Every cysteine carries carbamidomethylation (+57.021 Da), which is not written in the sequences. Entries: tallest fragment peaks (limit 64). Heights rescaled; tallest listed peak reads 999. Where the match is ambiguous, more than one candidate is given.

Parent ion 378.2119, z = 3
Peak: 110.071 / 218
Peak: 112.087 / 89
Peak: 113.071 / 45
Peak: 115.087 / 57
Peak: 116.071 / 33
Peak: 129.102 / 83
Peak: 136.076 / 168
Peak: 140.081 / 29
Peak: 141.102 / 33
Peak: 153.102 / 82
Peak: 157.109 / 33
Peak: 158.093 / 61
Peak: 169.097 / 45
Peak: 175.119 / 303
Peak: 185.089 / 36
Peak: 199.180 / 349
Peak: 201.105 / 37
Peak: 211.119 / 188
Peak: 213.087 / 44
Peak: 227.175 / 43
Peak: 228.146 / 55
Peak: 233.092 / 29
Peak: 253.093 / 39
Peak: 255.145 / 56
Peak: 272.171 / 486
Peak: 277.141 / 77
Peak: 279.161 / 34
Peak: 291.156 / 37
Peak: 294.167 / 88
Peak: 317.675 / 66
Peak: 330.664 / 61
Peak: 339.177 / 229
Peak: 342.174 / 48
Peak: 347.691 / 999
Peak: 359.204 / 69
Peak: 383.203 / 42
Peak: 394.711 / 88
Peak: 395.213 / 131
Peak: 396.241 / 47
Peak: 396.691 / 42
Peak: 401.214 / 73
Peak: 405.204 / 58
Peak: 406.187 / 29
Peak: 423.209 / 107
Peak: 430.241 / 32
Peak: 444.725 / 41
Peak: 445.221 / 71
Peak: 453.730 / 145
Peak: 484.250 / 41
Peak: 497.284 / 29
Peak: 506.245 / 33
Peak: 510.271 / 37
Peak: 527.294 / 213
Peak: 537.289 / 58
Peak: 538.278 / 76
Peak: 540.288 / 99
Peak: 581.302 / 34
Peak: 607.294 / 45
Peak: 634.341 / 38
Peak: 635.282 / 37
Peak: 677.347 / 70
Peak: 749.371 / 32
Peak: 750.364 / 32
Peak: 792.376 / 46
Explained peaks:
immonium H 110.071
immonium R-NH3 112.087
y1-H2O 157.109
y1-NH3 158.093
y1 175.119
a2 199.180
internal PD 213.087
b2 227.175
internal DH 253.093
y2-NH3 255.145
y2 272.171
y4++ 279.161
internal HR 294.167
y5-NH3++ 339.177
y5++ 347.691
y3-H2O 383.203
y6-NH3++ 396.691
y3 401.214
y6++ 405.204
internal HRE 423.209
y7-H2O++ 444.725
y7-NH3++ 445.221
y7++ 453.730
internal PDHR 506.245
y8++ 510.271
y4-NH3 540.288
y5-NH3 677.347
y6-NH3 792.376
Leading candidate: ILPDHREPR
Reliability: very high, 99%
Alternatives: none
Molecular formula: C49H81N17O14; Backbone bonds with an ion: 8 of 8; Order not shown by the fragments: none

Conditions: Sample conditions: run type: standard. MS/MS fragmentation: HCD. Sample: chemically synthesised peptides.